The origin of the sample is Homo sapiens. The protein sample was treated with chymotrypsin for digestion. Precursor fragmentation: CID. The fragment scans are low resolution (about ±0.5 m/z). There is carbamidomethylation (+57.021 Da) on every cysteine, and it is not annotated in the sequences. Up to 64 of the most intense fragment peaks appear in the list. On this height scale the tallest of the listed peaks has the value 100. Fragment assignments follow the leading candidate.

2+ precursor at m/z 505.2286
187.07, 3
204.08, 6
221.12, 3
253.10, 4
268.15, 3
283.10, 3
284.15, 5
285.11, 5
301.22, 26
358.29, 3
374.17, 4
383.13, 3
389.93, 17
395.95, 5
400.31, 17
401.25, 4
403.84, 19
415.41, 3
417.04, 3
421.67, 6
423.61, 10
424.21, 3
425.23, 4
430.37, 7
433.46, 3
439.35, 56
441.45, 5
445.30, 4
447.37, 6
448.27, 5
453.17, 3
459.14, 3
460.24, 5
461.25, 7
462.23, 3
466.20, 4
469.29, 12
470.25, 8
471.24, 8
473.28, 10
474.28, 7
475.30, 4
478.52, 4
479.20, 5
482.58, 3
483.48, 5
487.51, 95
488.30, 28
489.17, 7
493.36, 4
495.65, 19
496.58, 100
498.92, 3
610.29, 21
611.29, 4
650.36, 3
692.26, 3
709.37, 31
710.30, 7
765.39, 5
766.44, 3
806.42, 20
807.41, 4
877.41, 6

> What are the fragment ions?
{"204.08": "y2", "283.10": "b2-H2O", "301.22": "b2", "358.29": "b3", "400.31": "y4", "401.25": "y4 iso1", "403.84": "b7^2", "423.61": "y8^2", "439.35": "b8^2", "473.28": "b4", "496.58": "prec-H2O^2", "610.29": "b5", "611.29": "b5 iso1", "709.37": "y7", "710.30": "y7 iso1", "806.42": "b7", "807.41": "b7 iso1", "877.41": "b8"}

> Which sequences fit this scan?
YHGDHPVAN
Est. probability: 99%

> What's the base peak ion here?
At m/z 496.58: prec-H2O^2, corresponding to the whole peptide after loss of water.

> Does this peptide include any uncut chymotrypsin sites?
1, namely after Y1.